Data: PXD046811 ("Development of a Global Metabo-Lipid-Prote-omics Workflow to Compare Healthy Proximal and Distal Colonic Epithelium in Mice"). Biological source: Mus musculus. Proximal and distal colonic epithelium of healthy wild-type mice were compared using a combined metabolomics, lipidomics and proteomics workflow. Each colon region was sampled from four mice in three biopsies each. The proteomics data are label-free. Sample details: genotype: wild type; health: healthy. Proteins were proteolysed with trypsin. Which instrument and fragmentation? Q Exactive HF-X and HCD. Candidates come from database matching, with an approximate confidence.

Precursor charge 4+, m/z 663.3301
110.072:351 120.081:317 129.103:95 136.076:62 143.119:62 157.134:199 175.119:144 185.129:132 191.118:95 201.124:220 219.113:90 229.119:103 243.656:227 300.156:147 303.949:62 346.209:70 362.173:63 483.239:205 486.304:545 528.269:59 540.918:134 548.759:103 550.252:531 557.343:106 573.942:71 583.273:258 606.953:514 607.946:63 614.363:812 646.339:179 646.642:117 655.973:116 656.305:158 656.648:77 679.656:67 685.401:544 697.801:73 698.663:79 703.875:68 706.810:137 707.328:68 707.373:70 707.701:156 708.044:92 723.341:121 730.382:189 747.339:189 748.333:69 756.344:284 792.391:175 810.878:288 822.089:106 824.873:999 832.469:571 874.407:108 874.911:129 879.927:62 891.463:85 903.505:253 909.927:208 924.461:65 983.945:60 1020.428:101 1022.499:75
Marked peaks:
| m/z | ion |
|---|---|
| 175.12 | y1 |
| 486.30 | y4 |
| 243.66 | y4(2+) |
| 557.34 | y5 |
| 614.36 | y6 |
| 685.40 | y7 |
| 832.47 | y8 |
| 903.51 | y9 |
| 1020.43 | b8 |
| 706.81 | b12(2+) |
| 756.34 | b13(2+) |
| 824.87 | b14(2+) |
| 550.25 | b14(3+) |
| 874.41 | b15(2+) |
| 583.27 | b15(3+) |
| 909.93 | b16(2+) |
| 606.95 | b16(3+) |
| 655.97 | b17(3+) |
| 679.66 | b18(3+) |
| 698.66 | b19(3+) |
| 792.39 | b22(3+) |
| 697.80 | b12-18(2+) |
| 747.34 | b13-18(2+) |
| 191.12 | int(AF-28) |
| 201.12 | int(TV) |
| 219.11 | int(AF) |
| 110.07 | imm(H) |
| 120.08 | imm(F) |
| 136.08 | imm(Y) |
| 656.31 | b17(3+)+i |
| 874.91 | b15(2+)+i |
Candidate sequences:
  C(+39.99)TYRPVMEGPHTVHVAFAGAPITR, moderate, 65%
Observed mass: 2649.291 Da